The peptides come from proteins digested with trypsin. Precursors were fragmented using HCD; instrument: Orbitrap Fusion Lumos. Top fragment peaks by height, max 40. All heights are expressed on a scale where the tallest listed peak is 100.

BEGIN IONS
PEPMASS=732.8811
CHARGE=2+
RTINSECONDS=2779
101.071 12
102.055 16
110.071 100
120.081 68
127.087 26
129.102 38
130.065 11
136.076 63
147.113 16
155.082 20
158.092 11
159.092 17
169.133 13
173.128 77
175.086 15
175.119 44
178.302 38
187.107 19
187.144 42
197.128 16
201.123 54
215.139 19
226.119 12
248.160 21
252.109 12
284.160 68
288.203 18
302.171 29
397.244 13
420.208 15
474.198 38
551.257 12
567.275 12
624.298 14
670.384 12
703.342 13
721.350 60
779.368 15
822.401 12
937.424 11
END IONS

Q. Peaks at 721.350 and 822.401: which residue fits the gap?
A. A difference of 101.051 is observed; it matches threonine (T), residue mass 101.048.

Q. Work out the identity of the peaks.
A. y1 +K (147.113); y2 +T (248.160); y4 +GD (420.208); y5 +F (567.275); y6 +G (624.298); y7 +P (721.350); y8 +T (822.401); y9 +D (937.424); b2 +SL (201.123); b3 +T (302.171); y1-H2O (129.102); y7-H2O (703.342); b3-H2O (284.160); b4-H2O (397.244); a2 (173.128); internal-PG-CO (127.087); internal-PG (155.082); internal-LT-CO (187.144); internal-LT-H2O (197.128); internal-LT (215.139); internal-PGFGD (474.198); imm F (120.081)

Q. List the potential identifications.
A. SLTIIDTPGFGDTK - 99%

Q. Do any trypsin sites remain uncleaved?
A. Missed cleavages: none.

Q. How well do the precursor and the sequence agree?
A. We calculate m/z 732.8827, so the error is -2.1 ppm.

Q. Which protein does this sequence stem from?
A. AAA+ ATPase domain-containing protein (O3P69_001483, A0AAW0UXR1), residues 184 to 197 (not unique: other genes encoding it, 2).